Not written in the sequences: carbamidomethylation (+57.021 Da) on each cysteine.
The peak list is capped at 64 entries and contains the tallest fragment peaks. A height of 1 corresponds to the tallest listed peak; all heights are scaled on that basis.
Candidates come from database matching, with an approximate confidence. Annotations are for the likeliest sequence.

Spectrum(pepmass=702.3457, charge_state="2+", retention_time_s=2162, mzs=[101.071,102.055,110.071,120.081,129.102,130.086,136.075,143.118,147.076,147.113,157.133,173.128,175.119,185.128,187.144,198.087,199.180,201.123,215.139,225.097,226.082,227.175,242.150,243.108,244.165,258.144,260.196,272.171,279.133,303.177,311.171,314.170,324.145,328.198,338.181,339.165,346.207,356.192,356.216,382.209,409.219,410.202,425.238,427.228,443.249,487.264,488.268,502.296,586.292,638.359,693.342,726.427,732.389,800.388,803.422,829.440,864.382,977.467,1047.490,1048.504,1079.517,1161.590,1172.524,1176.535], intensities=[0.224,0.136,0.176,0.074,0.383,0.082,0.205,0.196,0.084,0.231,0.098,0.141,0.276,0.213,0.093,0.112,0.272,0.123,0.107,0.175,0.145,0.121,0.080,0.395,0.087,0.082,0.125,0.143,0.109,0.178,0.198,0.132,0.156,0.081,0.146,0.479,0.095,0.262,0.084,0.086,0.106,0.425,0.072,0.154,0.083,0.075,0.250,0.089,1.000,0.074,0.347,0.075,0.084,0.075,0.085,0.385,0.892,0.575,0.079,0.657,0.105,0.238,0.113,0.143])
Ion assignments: y5 = 586.292 | y7 = 864.382 | y9 = 1048.504 | y8 = 977.467 | b3-17 = 339.165 | b4-17 = 410.202 | b2 = 243.108 | precursor-18(2+) = 693.342 | y1 = 175.119 | b3 = 356.192 | y10 = 1161.590 | a1 = 101.071 | internal LA = 185.128 | Imm-Y = 136.075 | y2 = 303.177 | b2-18 = 225.097 | b4 = 427.228 | b3-18 = 338.181 | b2-17 = 226.082 | Imm-E = 102.055 | b4-18 = 409.219 | internal LA-28 = 157.133 | a3 = 328.198 | b7-18 = 800.388
Sequence: QNLAIYDGPEQR (strong, 90%)
Modified residues: none | Calculated monoisotopic mass: 1402.6841 Da | Precursor mass error: -5.2 ppm | Backbone bonds with an ion: 7 of 11 | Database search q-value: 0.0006 | Source protein: Electron transfer flavoprotein-ubiquinone oxidoreductase (LOC116286884, A0A6P8H0X8) | Neutral mass: 1402.677 Da | Order not fixed by the main ion series: Q1-N2, Y6-D7, G8-E10

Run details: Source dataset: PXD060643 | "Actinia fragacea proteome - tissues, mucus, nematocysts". Sample: Actinia fragacea. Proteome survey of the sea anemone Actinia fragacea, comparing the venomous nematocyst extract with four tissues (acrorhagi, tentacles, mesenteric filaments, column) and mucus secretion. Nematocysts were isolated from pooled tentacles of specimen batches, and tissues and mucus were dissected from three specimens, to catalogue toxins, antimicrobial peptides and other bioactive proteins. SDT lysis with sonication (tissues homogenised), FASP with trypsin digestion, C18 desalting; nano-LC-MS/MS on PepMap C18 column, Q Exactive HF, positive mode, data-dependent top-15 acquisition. Conditions of this sample: material: nematocysts; extract: SDT buffer protein extract, trypsin digest. Proteolysis was carried out with trypsin. Recorded on Q Exactive HF.